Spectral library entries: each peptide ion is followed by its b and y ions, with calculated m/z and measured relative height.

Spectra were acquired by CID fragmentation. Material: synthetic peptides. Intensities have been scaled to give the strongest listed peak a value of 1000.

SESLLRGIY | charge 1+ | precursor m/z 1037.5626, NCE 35
295.165   1 <y(2)>
304.114   10 <b(3)>
352.187   4 <y(3)>
417.198   20 <b(4)>
508.288   42 <y(4)>
530.282   31 <b(5)>
621.372   42 <y(5)>
686.383   333 <b(6)>
734.456   45 <y(6)>
743.405   137 <b(7)>
821.488   1000 <y(7)>
856.489   706 <b(8)>
950.531   12 <y(8)>

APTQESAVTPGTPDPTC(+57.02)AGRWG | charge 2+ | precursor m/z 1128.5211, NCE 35
398.203   8 <b(4)>
418.220   17 <y(3)>
475.241   20 <y(4)>
527.246   37 <b(5)>
546.278   12 <y(5)>
609.272   7 <y(11)^2+>
614.278   49 <b(6)>
685.315   61 <b(7)>
686.309   34 <y(13)^2+>
706.309   18 <y(6)>
736.833   2 <y(14)^2+>
784.384   138 <b(8)>
786.367   38 <y(15)^2+>
807.357   16 <y(7)>
865.402   22 <y(17)^2+>
885.431   199 <b(9)>
904.409   401 <y(8)>
929.923   27 <y(18)^2+>
982.484   54 <b(10)>
997.965   76 <b(20)^2+>
1019.436   18 <y(9)>
1039.505   14 <b(11)>
1091.005   85 <b(21)^2+>
1116.489   130 <y(10)>
1140.553   8 <b(12)>
1217.537   33 <y(11)>
1274.558   50 <y(12)>
1352.633   185 <b(14)>
1371.611   1000 <y(13)>
1472.659   494 <y(14)>
1550.733   6 <b(16)>
1571.727   86 <y(15)>
1642.764   31 <y(16)>
1710.764   4 <b(17)>
1729.796   62 <y(17)>
1781.801   5 <b(18)>
1838.823   6 <b(19)>
1858.839   10 <y(18)>

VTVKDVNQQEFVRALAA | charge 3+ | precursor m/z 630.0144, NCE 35
201.123   4 <b(2)>
251.161   1 <y(5)^2+>
272.160   1 <b(5)^2+>
274.176   3 <y(3)>
300.192   2 <b(3)>
321.695   1 <b(6)^2+>
345.213   5 <y(4)>
374.229   5 <y(7)^2+>
428.287   5 <b(4)>
438.751   3 <y(8)^2+>
442.745   13 <b(8)^2+>
501.314   37 <y(5)>
502.780   27 <y(9)^2+>
506.775   23 <b(9)^2+>
543.314   9 <b(5)>
566.809   8 <y(10)^2+>
571.296   106 <b(10)^2+>
600.383   677 <y(6)>
623.831   1 <y(11)^2+>
642.382   9 <b(6)>
644.830   25 <b(11)^2+>
673.365   3 <y(12)^2+>
694.364   38 <b(12)^2+>
747.451   50 <y(7)>
756.425   14 <b(7)>
772.415   29 <b(13)^2+>
794.926   6 <y(14)^2+>
807.934   118 <b(14)^2+>
844.460   35 <y(15)^2+>
864.476   1000 <b(15)^2+>
876.494   29 <y(8)>
884.484   11 <b(8)>
894.984   3 <y(16)^2+>
899.994   236 <b(16)^2+>
1004.552   8 <y(9)>
1012.542   5 <b(9)>
1132.611   1 <y(10)>
1141.585   3 <b(10)>
1288.653   1 <b(11)>
1387.722   1 <b(12)>
1614.860   1 <b(14)>